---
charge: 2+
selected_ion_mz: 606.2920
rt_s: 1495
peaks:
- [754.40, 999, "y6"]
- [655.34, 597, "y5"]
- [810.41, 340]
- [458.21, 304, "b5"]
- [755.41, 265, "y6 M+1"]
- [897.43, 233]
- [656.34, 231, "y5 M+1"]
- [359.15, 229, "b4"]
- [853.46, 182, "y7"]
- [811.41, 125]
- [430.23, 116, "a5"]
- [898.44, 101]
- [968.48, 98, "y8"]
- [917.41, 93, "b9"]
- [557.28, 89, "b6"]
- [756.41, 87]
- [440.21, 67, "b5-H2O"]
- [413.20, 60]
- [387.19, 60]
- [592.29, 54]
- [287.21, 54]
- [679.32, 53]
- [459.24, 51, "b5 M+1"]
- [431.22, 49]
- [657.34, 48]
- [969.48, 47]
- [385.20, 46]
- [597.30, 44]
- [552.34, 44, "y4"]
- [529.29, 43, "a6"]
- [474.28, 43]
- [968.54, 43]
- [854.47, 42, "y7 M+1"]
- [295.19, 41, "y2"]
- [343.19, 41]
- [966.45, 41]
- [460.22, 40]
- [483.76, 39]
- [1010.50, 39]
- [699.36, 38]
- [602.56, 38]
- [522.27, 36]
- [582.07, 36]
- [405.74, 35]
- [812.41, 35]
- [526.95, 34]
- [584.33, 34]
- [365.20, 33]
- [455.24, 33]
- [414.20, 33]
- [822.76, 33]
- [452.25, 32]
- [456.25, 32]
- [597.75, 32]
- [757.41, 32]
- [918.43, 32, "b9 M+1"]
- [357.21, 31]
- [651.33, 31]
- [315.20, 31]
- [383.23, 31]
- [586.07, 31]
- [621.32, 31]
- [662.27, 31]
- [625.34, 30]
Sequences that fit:
  GADDVVCTRIY: 0.99
Modifications: none; Calculated mass: 1210.5652 Da; Precursor error: +3.5 ppm; Bond coverage: 6 of 10; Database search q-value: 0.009; Source protein: Cellular retinoic acid-binding protein 1 (CRABP1, P29762); Residues: 124-134; Species: Homo sapiens

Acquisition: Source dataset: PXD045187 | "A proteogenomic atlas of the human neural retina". organism=Homo sapiens. Retina homogenised, reduced/alkylated, in-solution digestion with trypsin, chymotrypsin or LysC+AspN; Evosep One C18 (30 samples/day), timsTOF Pro 2, positive mode dda-PASEF. Recorded for this sample: material: neural retina; clinical group: healthy (no visual impairment). Protein cleavage by chymotrypsin. Measurements were performed with timsTOF Pro 2 as the instrument. Expect fragment mass errors of up to 0.5 m/z.